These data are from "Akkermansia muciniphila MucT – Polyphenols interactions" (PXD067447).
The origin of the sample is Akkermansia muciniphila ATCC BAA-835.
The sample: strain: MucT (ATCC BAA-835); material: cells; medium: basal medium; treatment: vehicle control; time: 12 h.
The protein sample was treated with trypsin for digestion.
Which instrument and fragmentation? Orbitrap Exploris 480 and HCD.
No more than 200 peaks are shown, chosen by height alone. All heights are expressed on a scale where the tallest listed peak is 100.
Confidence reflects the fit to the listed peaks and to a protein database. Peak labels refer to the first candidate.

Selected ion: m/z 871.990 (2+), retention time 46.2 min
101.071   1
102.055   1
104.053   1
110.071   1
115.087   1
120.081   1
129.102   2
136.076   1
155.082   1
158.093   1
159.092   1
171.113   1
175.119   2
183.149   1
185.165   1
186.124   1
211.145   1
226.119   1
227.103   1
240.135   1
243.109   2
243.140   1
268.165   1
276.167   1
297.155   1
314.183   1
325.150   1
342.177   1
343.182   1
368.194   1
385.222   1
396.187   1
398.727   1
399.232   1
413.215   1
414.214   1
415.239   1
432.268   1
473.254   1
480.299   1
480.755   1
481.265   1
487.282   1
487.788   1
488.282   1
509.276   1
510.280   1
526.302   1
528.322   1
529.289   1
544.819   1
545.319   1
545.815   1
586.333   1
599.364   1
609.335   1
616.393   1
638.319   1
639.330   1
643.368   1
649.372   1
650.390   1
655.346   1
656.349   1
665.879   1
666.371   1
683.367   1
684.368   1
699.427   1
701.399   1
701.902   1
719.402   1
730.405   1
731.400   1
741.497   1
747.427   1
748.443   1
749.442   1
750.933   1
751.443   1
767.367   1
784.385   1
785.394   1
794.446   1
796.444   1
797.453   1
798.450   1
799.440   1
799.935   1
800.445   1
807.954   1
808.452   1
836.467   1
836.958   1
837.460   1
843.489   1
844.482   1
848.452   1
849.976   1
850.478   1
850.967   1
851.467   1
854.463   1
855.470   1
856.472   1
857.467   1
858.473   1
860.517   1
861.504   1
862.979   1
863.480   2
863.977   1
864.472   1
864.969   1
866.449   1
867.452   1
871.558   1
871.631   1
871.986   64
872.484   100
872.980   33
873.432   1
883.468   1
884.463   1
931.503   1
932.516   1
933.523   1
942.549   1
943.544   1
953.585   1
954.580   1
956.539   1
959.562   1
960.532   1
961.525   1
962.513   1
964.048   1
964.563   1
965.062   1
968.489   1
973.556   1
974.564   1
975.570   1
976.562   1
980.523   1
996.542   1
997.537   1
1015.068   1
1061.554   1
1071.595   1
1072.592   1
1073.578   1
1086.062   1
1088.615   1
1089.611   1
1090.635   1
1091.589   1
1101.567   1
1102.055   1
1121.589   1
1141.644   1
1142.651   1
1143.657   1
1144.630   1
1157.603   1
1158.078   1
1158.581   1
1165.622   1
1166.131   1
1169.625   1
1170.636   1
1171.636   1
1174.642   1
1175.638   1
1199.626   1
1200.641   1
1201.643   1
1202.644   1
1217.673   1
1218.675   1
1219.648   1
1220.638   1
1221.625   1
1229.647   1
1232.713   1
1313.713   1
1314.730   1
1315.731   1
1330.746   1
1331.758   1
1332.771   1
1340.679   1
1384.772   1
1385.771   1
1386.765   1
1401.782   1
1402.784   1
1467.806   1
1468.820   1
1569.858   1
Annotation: a2 (101.071) | immonium E (102.055) | immonium M (104.053) | y1-NH3 (158.093) | internal VA (171.113) | y1 (175.119) | b3 (243.109) | y2 (276.167) | a4 (314.183) | b4-NH3 (325.150) | b4 (342.177) | b4 M+1 (343.182) | a5 (385.222) | b5-NH3 (396.187) | b5 (413.215) | b5 M+1 (414.214) | y3-NH3 (415.239) | y3 (432.268) | y8^2 (480.299) | b6-NH3 (509.276) | b6-NH3 M+1 (510.280) | b6 (526.302) | y4-NH3 (528.322) | y9^2 (544.819) | y9^2 M+1 (545.319) | y9^2 M+2 (545.815) | y5-NH3 (599.364) | y10^2 (609.335) | y5 (616.393) | b7-NH3 (638.319) | b7 (655.346) | b7 M+1 (656.349) | y11^2 (665.879) | y12^2 (701.399) | y12^2 M+1 (701.902) | y6-NH3 (730.405) | y6 (747.427) | y13^2 (750.933) | b8-NH3 (767.367) | b8 (784.385) | b8 M+1 (785.394) | y14-NH3^2 (799.440) | y14-NH3^2 M+1 (799.935) | y14^2 (807.954) | y14^2 M+1 (808.452) | y15^2 (836.467) | y7-NH3 (843.489) | y7 (860.517) | precursor-H2O^2 (862.979) | precursor-NH3^2 (863.480) | precursor-NH3^2 M+1 (863.977) | precursor-NH3^2 M+2 (864.472) | precursor-NH3^2 M+3 (864.969) | precursor^2 (871.986) | precursor^2 M+1 (872.484) | precursor^2 M+2 (872.980) | b9 (883.468) | b9 M+1 (884.463) | y8-NH3 (942.549) | y8-NH3 M+1 (943.544) | b10 (996.542) | b10 M+1 (997.537) | y9-NH3 (1071.595) | y9-NH3 M+1 (1072.592) | y9 (1088.615) | y9 M+1 (1089.611) | y10-NH3 (1200.641) | y10-NH3 M+1 (1201.643) | y10-NH3 M+2 (1202.644) | y10 (1217.673) | y10 M+1 (1218.675) | y11-NH3 (1313.713) | y11 (1330.746) | y11 M+1 (1331.758) | y11 M+2 (1332.771) | y12-NH3 (1384.772) | y12-NH3 M+1 (1385.771) | y12-NH3 M+2 (1386.765) | y12 (1401.782) | y12 M+1 (1402.784) | b14 (1467.806) | b14 M+1 (1468.820)
Suggested sequence: AGNVALEEVIMALRTR
How sure: 0.90
Mods: none | Theoretical neutral mass: 1741.9509 Da | Intensity explained: 83% | Bonds covered: 14 of 15 | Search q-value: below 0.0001 | Source protein: 2-isopropylmalate synthase (leuA, B2ULC1) | Location: 237-252 | Neutral mass: 1741.965 Da | Stretches of unproven order: A12-L13
Probably co-isolated: FIREHLYPIPGLLEEMGFSYDPQVGAFKAR/4 at m/z 870.95, with b5 (683.367) | y7 (748.443) | b6 (796.444) | y9 (973.556)